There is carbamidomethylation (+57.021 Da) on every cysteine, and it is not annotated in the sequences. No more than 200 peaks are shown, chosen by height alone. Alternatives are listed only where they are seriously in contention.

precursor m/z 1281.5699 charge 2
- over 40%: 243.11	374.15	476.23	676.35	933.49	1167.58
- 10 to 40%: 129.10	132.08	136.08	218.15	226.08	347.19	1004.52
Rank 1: NQMCGGGWYNNLYASGITVEEAK - fairly confident, 90%
Calculated mass: 2561.1315 Da; Precursor mass error: -2.4 ppm; Intensity explained: 94%; Cleavages seen: 9 of 22; Measured neutral mass: 2561.125 Da; Stretches of unproven order: N1-Q2, C4-L12, S15-I17, T18-V19, A22-K23
Peak assignments:
y1-H2O: 129.10
immonium Y: 136.08
y2: 218.15
b2-NH3: 226.08
b2: 243.11
y3: 347.19
b3: 374.15
y4: 476.23
y6: 676.35
y9: 933.49
y10: 1004.52
y11: 1167.58

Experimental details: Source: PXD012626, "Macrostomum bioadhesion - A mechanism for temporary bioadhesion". The sample was obtained from Macrostomum lignano. Sample details: strain: DV1; material: adhesive footprints. The proteins had been digested by trypsin. Note that the data were acquired on Q Exactive with HCD fragmentation.